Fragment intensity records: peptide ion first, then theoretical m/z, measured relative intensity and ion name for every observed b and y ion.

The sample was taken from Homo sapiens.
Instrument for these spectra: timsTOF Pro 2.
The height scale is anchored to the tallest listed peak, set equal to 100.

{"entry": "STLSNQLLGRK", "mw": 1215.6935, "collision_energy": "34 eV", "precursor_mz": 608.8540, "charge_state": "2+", "mass_to_charge": [302.171, 303.214, 360.235, 389.203, 473.319, 503.246, 586.404, 631.305, 714.462, 744.389, 828.505, 915.537, 1028.621, 1070.595], "abundance": [28, 31, 100, 31, 32, 41, 25, 31, 9, 41, 36, 89, 19, 26], "ann": ["b3", "y2", "y3", "b4", "y4", "b5", "y5", "b6", "y6", "b7", "y7", "y8", "y9", "b10"]}

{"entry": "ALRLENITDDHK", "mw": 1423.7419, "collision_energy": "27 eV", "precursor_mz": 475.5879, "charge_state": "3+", "mass_to_charge": [284.172, 308.140, 341.230, 349.203, 364.682, 399.199, 454.314, 514.226, 583.356, 615.273, 620.818, 677.360, 697.399, 728.357, 810.483], "abundance": [48, 62, 48, 38, 100, 39, 72, 40, 24, 80, 47, 53, 67, 41, 41], "ann": ["y2", "y5++", "b3", "b6++", "y6++", "y3", "b4", "y4", "b5", "y5", "y10++", "y11++", "b6", "y6", "b7"]}

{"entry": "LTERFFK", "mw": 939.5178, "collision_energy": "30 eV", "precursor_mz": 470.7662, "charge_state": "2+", "mass_to_charge": [294.181, 500.283, 597.351, 647.351, 726.393, 794.420, 827.441], "abundance": [57, 34, 53, 24, 38, 41, 100], "ann": ["y2", "b4", "y4", "b5", "y5", "b6", "y6"]}

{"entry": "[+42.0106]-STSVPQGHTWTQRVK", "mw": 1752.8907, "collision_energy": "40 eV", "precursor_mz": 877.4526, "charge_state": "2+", "mass_to_charge": [417.198, 514.251, 642.309, 699.331, 817.468, 937.437, 1112.596, 1123.517, 1337.707], "abundance": [74, 100, 97, 54, 51, 63, 84, 48, 67], "ann": ["b4", "b5", "b6", "b7", "y6", "b9", "y9", "b10", "y11"]}

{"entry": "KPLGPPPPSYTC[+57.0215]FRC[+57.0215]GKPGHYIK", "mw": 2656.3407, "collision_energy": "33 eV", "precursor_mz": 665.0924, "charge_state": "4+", "mass_to_charge": [247.160, 295.687, 339.239, 396.261, 423.260, 436.255, 493.313, 560.319, 590.366, 608.324, 617.341, 687.419, 714.393, 761.874, 784.472, 871.504, 893.929, 899.510, 937.445, 985.972, 1034.498, 1034.567, 1160.062], "abundance": [43, 79, 70, 49, 35, 41, 59, 41, 56, 48, 16, 25, 34, 34, 26, 42, 49, 22, 92, 100, 50, 21, 15], "ann": ["b5++", "b6++", "b3", "b4", "y3", "b9++", "b5", "y4", "b6", "y10++", "y5", "b7", "y6", "y12++", "b8", "b9", "y14++", "y8", "y15++", "y16++", "y17++", "b10", "y20++"]}

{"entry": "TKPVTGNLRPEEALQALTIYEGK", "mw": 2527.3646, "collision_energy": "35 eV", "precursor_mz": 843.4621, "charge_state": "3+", "mass_to_charge": [484.288, 496.240, 697.375, 710.372, 753.917, 817.947, 853.465, 894.493, 967.568, 1001.534, 1052.058, 1101.592, 1150.118], "abundance": [75, 49, 71, 34, 51, 31, 51, 77, 13, 68, 61, 29, 100], "ann": ["b9++", "y4", "b13++", "y6", "b14++", "b15++", "b16++", "y8", "b9", "y18++", "y19++", "y20++", "y21++"]}

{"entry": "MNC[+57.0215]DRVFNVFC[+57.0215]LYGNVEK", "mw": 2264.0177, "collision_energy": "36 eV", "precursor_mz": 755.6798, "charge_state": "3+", "mass_to_charge": [246.091, 276.155, 355.179, 375.224, 388.663, 406.121, 462.197, 489.267, 491.737, 519.218, 521.148, 546.288, 565.271, 568.752, 614.805, 677.249, 709.352, 722.302, 776.318, 778.844, 822.436, 923.386, 930.459, 982.466, 995.442, 1010.474, 1037.429, 1067.496, 1129.535, 1136.498, 1228.603, 1283.566, 1342.646, 1443.597, 1489.714, 1556.681], "abundance": [12, 36, 31, 17, 28, 13, 36, 57, 51, 41, 24, 63, 27, 100, 29, 21, 19, 23, 39, 41, 37, 24, 40, 30, 20, 17, 44, 21, 43, 51, 2, 24, 20, 13, 18, 10], "ann": ["b2", "y2", "y6++", "y3", "b6++", "b3", "b7++", "y4", "y8++", "b8++", "b4", "y5", "y9++", "b9++", "y10++", "b5", "y6", "b11++", "b6", "b12++", "y7", "b7", "y15++", "y8", "b16++", "y16++", "b8", "y17++", "y9", "b9", "y10", "b10", "y11", "b11", "y12", "b12"]}

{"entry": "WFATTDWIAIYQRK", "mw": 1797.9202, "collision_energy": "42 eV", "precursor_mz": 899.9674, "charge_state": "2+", "mass_to_charge": [303.214, 334.155, 405.192, 431.272, 506.240, 594.336, 607.287, 707.420, 722.314, 778.457, 891.541, 908.394, 1021.478, 1077.620, 1092.515, 1192.647, 1205.599, 1293.695, 1394.743, 1465.780, 1496.721], "abundance": [39, 47, 57, 72, 12, 27, 44, 100, 76, 86, 29, 15, 35, 70, 22, 79, 40, 45, 24, 26, 34], "ann": ["y2", "b2", "b3", "y3", "b4", "y4", "b5", "y5", "b6", "y6", "y7", "b7", "b8", "y8", "b9", "y9", "b10", "y10", "y11", "y12", "b12"]}

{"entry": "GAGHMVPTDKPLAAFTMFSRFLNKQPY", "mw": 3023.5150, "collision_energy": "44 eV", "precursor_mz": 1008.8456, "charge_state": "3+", "mass_to_charge": [279.134, 454.187, 553.255, 649.330, 673.848, 994.477, 1236.641, 1309.672, 1373.701], "abundance": [62, 57, 59, 65, 59, 97, 100, 52, 23], "ann": ["y2", "b5", "b6", "y5", "b14++", "b10", "y21++", "b24++", "b25++"]}

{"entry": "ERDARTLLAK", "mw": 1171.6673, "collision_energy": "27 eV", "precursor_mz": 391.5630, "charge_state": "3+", "mass_to_charge": [218.150, 365.186, 386.756, 401.178, 421.728, 444.269, 444.318, 478.270, 513.788, 545.366, 842.448, 955.532], "abundance": [38, 40, 19, 100, 66, 33, 22, 57, 54, 32, 39, 35], "ann": ["y2", "b6++", "y7++", "b3", "b7++", "y8++", "y4", "b8++", "b9++", "y5", "b7", "b8"]}

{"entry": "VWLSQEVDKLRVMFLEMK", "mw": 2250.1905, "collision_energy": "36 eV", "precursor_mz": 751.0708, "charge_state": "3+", "mass_to_charge": [278.153, 286.155, 399.239, 407.196, 449.232, 647.872, 667.348, 677.878, 705.386, 743.372, 754.920, 798.389, 819.441, 842.441, 866.466, 883.471, 923.008, 926.987, 957.468, 983.529, 987.529, 1053.558, 1076.568, 1166.642, 1508.833], "abundance": [100, 73, 35, 60, 48, 27, 65, 63, 71, 60, 48, 35, 16, 55, 71, 69, 5, 93, 28, 30, 38, 62, 59, 23, 28], "ann": ["y2", "b2", "b3", "y3", "y7++", "y10++", "y5", "b11++", "y11++", "b6", "y12++", "y6", "y13++", "b7", "b14++", "y14++", "b15++", "y15++", "b8", "y16++", "b16++", "y8", "y17++", "y9", "y12"]}

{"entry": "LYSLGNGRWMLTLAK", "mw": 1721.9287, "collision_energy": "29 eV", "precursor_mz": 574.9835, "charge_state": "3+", "mass_to_charge": [277.155, 364.187, 432.282, 477.271, 538.308, 545.366, 623.840, 646.334, 676.406, 680.382, 723.898, 805.430, 1047.537], "abundance": [26, 19, 21, 29, 39, 14, 24, 21, 12, 20, 100, 25, 2], "ann": ["b2", "b3", "y4", "b4", "y9++", "y5", "y11++", "b11++", "y6", "y12++", "y13++", "y14++", "b9"]}

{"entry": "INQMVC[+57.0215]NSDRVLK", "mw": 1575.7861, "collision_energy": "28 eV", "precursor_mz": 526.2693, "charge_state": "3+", "mass_to_charge": [260.197, 356.193, 359.265, 496.253, 515.366, 545.787, 586.302, 611.308, 630.393, 675.337, 715.848, 717.425, 732.358, 831.468, 991.499, 1090.567, 1218.535, 1221.608], "abundance": [31, 20, 49, 45, 28, 66, 20, 45, 15, 100, 17, 26, 68, 26, 45, 3, 6, 14], "ann": ["y2", "b3", "y3", "y8++", "y4", "y9++", "b5", "y10++", "y5", "y11++", "b12++", "y6", "y12++", "y7", "y8", "y9", "b10", "y10"]}

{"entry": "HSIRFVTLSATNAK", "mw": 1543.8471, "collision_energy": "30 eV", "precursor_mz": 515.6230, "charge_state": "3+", "mass_to_charge": [225.098, 247.645, 332.193, 352.701, 370.714, 421.238, 433.241, 452.759, 477.780, 504.278, 521.296, 556.814, 591.310, 604.343, 607.338, 641.352, 660.885, 664.359, 699.878, 704.394, 704.401, 740.420, 805.441, 841.468, 954.552, 1041.584, 1112.621, 1327.712], "abundance": [40, 64, 56, 69, 36, 86, 59, 71, 56, 41, 92, 53, 72, 45, 64, 35, 43, 41, 67, 100, 65, 41, 31, 54, 44, 54, 23, 33], "ann": ["b2", "b4++", "y3", "y7++", "b6++", "b7++", "y4", "y9++", "b8++", "y5", "b9++", "b10++", "y6", "y11++", "b11++", "b5", "y12++", "b12++", "b13++", "y7", "y13++", "b6", "y8", "b7", "b8", "b9", "b10", "b12"]}